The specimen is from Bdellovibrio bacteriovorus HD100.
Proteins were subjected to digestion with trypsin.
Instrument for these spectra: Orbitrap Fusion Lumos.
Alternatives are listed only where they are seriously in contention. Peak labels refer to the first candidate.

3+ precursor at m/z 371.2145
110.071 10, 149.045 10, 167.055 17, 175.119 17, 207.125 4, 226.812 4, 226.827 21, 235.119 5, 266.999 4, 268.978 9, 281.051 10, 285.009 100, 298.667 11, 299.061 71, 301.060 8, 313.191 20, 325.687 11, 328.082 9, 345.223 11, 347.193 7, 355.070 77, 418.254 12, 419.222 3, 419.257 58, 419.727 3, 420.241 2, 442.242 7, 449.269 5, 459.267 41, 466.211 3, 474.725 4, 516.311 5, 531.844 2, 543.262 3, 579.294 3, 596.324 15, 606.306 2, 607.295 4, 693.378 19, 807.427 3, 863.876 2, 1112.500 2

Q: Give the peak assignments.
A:
mz,ion
175.12,y1 +R
345.22,y3 +AV
459.27,y4 +N
596.32,y5 +H
298.67,y5++
693.38,y6 +P
347.19,y6++
419.26,b1 +(tmtpro)-N
516.31,b2 +P
419.73,b5++ +HNA
442.24,y4-NH3
579.29,y5-NH3
110.07,Imm-H

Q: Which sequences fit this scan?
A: (tmtpro)-NPHNAVR
Confidence in the match: near certain

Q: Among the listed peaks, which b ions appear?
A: b1, b2 and b5.

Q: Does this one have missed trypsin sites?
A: None present.

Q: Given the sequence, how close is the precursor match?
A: Referenced to the computed m/z of 371.2146, the error is -0.2 ppm.

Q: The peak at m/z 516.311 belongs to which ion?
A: What appears at m/z 516.311 is b2, namely the first 2 residues (NP), charge 1+.